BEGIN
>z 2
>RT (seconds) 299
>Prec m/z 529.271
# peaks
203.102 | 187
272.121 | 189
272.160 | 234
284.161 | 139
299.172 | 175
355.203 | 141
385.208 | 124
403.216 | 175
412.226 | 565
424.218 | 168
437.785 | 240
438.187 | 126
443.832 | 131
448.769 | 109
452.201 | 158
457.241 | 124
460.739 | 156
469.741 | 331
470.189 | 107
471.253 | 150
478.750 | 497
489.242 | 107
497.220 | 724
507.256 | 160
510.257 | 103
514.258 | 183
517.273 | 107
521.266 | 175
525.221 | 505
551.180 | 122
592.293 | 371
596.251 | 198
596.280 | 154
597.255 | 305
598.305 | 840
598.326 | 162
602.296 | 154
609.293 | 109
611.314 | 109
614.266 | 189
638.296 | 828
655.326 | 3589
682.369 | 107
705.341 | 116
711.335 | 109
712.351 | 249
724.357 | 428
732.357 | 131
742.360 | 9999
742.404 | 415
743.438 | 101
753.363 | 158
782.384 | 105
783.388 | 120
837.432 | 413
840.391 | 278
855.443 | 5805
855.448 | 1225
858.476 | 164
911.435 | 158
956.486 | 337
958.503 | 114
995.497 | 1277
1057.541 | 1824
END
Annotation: y3 +HAK 355.203 | y4 +G 412.226 | y5 +W 598.305 | y6 +G 655.326 | y7 +S 742.360 | y8 +I 855.448 | y9 +T 956.486 | y9^2+ 478.750 | b2 +TT 203.102 | b4 +IS 403.216 | b8 840.391 | b9 +A 911.435 | y6-17 638.296 | y7-18 724.357 | y8-18 837.432 | y9-18^2+ 469.741 | b4-18 385.208 | precursor 1057.541 | int. GWGH 438.187 | int. WGHA 452.201
Match: TTISGWGHAK
ID confidence: 99%
Mods: none
Molecular formula: C47H72N14O14
Theoretical neutral mass: 1056.5352 Da
Matched intensity: 60%
Backbone bonds with an ion: 9 of 9
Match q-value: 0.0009
Neutral mass: 1056.527 Da
Order not fixed by the main ion series: none

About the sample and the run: Digestion of the proteins employed trypsin. Acquisition details: instrument timsTOF Pro, fragmentation CID.